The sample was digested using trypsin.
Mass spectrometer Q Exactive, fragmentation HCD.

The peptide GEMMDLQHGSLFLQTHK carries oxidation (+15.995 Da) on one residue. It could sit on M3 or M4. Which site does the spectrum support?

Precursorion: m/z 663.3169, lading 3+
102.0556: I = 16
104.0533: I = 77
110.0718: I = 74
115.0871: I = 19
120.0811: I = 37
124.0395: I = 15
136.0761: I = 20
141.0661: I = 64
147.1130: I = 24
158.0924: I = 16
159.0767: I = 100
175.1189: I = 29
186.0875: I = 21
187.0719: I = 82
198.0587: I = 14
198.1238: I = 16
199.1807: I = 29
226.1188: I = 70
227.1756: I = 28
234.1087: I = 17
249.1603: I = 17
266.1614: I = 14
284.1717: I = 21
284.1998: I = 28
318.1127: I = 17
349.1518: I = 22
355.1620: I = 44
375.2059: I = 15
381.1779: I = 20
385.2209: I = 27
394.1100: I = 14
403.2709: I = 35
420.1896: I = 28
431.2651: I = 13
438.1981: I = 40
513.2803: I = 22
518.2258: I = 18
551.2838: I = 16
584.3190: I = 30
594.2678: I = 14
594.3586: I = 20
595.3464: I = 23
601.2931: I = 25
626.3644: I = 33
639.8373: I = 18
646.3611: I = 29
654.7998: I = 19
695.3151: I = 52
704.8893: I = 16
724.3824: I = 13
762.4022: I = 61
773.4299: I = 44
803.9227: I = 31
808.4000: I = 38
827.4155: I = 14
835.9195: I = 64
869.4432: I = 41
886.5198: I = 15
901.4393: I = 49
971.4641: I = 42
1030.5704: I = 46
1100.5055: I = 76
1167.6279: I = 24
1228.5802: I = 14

b3 at 318.1127 and y14^2 at 835.9195: consistent with M4, not with M3. Result: site M4, GEMM[+15.9949]DLQHGSLFLQTHK.

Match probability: 0.99
What each peak is:
a2	159.0767
b2	187.0719
M immonium	104.0533
H immonium	110.0718
y14^2	835.9195
y13^2	762.4022
y15^2	901.4393
y9	1030.5704
y6	773.4299
y15-CH4SO^2	869.4432
F immonium	120.0811
y5	626.3644
y14-CH4SO^2	803.9227
y10^2	584.3190
y3	385.2209
y15^3	601.2931
y1	147.1130
y10	1167.6279
y4	513.2803
y2	284.1717
y11-NH3^2	639.8373
b3	318.1127
y12^2	704.8893
E immonium	102.0556
y7	886.5198
y2-H2O	266.1614
y14-NH3^2	827.4155
int(MM[+15.9949]D)	394.1100